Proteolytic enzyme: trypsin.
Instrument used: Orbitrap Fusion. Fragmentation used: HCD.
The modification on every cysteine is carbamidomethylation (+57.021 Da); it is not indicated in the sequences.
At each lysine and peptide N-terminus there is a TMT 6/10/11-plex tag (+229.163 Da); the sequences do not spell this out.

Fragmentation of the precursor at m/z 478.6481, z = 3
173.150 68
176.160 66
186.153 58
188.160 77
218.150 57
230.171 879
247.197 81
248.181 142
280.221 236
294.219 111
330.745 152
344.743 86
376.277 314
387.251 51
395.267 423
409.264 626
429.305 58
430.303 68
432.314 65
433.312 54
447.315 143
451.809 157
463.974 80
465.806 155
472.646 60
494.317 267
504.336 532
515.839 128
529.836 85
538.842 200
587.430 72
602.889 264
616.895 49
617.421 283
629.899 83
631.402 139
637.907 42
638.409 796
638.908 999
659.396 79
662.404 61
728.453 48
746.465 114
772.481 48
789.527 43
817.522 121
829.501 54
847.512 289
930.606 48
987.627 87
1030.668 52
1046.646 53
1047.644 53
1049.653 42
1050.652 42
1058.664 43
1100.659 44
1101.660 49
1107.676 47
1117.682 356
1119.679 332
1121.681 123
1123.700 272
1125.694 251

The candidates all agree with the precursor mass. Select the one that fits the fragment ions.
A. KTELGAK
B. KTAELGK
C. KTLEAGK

Candidate A.

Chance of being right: 99%
Marked peaks: 230.171: whole tag, 294.219: b1^2+, 344.743: b2^2+, 376.277: y1, 409.264: b3^2+, 429.305: y2-H2O, 447.315: y2, 465.806: b4^2+, 472.646: precursor-H2O^3+, 494.317: b5^2+, 504.336: y3, 529.836: b6^2+, 587.430: b1, 617.421: y4, 728.453: y5-H2O, 746.465: y5, 789.527: a3, 817.522: b3, 829.501: y6-H2O, 847.512: y6, 930.606: b4, 987.627: b5, 1030.668: a6, 1058.664: b6